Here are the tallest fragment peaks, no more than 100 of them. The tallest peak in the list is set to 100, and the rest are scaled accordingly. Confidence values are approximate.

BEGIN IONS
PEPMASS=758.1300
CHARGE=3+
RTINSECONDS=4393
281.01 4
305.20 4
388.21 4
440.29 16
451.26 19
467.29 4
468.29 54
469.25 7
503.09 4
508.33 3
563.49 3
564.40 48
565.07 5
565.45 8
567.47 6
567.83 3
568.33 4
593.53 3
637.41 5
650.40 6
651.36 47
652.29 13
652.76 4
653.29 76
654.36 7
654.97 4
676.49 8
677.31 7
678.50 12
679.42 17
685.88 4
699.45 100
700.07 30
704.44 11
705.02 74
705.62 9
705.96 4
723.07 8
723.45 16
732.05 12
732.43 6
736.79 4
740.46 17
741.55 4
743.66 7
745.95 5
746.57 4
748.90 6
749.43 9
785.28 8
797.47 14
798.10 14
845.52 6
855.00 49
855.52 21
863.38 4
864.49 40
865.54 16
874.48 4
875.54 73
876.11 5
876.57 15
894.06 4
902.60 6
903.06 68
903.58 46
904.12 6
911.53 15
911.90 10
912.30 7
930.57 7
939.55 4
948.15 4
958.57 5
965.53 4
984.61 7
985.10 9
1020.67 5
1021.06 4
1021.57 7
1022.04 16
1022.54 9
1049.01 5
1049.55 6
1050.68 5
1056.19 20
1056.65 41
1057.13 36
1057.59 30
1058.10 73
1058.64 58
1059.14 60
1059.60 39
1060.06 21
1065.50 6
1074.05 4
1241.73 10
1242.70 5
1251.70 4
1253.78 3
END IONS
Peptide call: (+304.21)-YPLADTK(+304.21)PVDIK(+304.21), 0.99
Error: +1.0 ppm
Explained intensity: 39%
Bonds covered: 9 of 11
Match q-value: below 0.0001
Species: Streptomyces formicae
Order not shown by the fragments: P2-L3, P8-V9
Fragment annotation:
b7^2: 699.45
y7^2: 705.02
y5: 875.54
y11^2: 903.06
b1: 468.29
b10^2 or y10^2: 855.00
y2: 564.40
b5: 864.49
y1: 451.26
y3: 679.42
b5 isotope: 865.54
a1: 440.29
b11^2: 911.53
y9^2: 798.10
b9^2: 797.47
b3: 678.50
b4: 749.43
b1 isotope: 469.25
a3: 650.40
b6: 965.53

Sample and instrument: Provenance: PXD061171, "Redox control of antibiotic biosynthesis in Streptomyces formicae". The sample comes from Streptomyces formicae. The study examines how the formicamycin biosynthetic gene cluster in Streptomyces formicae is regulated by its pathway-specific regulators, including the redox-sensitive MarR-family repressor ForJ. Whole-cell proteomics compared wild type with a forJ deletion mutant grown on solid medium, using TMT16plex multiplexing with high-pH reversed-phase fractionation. Conditions of this sample: material: whole-cell biomass; medium: SFM agar; time: 5 days growth. Proteolytic enzyme: trypsin. Instrument and fragmentation method: Orbitrap Eclipse, CID. Fragments were measured at unit resolution, so match them within 0.5 m/z.